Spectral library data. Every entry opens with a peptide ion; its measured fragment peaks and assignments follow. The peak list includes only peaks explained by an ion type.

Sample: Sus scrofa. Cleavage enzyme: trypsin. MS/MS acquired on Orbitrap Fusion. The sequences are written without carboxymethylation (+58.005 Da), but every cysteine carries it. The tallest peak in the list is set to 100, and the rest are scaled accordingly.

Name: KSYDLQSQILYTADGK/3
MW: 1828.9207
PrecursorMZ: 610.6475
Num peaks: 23
147.113 15 y1
186.125 8 y2-H2O
187.107 9 y2-NH3
204.135 20 y2
319.161 17 y3
368.186 9 b6++
390.199 19 y4
466.725 13 b8-H2O++
479.214 9 internal SYDL
491.246 37 y5
494.225 19 b4
607.309 37 b5
636.304 10 y6-H2O
654.311 99 y6
735.369 30 b6
749.389 13 y7-H2O
767.397 100 y7
804.395 13 b7-H2O
822.400 22 b7
880.478 44 y8
933.433 10 b8-NH3
950.458 61 b8
1063.545 48 b9
Assignment confidence: high, 99%

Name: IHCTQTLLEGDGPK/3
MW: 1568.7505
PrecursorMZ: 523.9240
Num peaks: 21
147.112 5 y1
244.164 6 y2
251.149 9 b2
301.186 26 y3
358.184 3 y7++
362.657 10 b6-H2O++
371.664 5 b6++
412.163 6 b3
419.200 4 b7-H2O++
473.234 26 y5
513.212 5 b4
584.265 7 y6-H2O
602.277 58 y6
613.276 4 a5
641.270 12 b5
715.362 100 y7
724.310 33 b6-H2O
742.319 30 b6
828.441 13 y8
837.386 10 b7-H2O
855.401 16 b7
Assignment confidence: high, 99%

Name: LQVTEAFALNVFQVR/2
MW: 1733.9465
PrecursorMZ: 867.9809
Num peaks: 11
175.119 19 y1
242.150 75 b2
549.318 28 y4
762.426 45 y6
875.509 41 y7
946.551 63 y8
1093.616 100 y9
1164.658 80 y10
1293.691 43 y11
1394.754 69 y12
1493.824 55 y13
Assignment confidence: high, 99%